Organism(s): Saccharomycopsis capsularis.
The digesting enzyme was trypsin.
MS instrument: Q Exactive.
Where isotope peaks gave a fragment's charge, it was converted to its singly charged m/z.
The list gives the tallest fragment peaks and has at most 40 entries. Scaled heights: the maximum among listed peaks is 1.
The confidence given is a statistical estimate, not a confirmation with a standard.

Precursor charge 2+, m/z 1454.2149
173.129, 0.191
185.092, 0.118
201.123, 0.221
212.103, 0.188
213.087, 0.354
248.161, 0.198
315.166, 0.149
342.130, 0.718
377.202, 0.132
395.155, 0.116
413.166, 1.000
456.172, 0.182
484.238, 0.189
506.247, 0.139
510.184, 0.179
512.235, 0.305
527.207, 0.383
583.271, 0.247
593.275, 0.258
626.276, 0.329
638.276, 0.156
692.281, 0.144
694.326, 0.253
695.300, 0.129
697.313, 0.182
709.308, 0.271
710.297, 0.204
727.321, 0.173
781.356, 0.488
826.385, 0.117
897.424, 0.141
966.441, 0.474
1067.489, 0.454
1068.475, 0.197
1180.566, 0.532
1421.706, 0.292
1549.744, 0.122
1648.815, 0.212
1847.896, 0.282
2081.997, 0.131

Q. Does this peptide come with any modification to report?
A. Nope.

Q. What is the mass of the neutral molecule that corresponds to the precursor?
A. Result 2906.415 Da; calc: (m/z − 1.00728) × 2.

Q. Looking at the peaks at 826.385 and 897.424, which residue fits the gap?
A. It works out to 71.039, which fits alanine (A) (residue mass 71.037).

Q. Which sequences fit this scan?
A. SINPDEAVAYGAAVQGAILTGQSTSEETK 99%

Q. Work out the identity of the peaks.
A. a2 = 173.129; int. PD-CO = 185.092; b2 = 201.123; int. NP = 212.103; int. PD = 213.087; y2 = 248.161; b3 = 315.166; int. PDE = 342.130; y3 = 377.202; int. PDEA = 413.166; int. NPDE = 456.172; y4 = 506.247; int. PDEAV = 512.235; int. PDEAVA = 583.271; y5 = 593.275; b6-H2O = 638.276; y6 = 694.326; b7-H2O = 709.308; b7-NH3 = 710.297; b7 = 727.321; y7 = 781.356; b8 = 826.385; b9 = 897.424; y9 = 966.441; y10 = 1067.489; y11 = 1180.566; y14 = 1421.706; y15 = 1549.744; y16 = 1648.815; y21 = 2081.997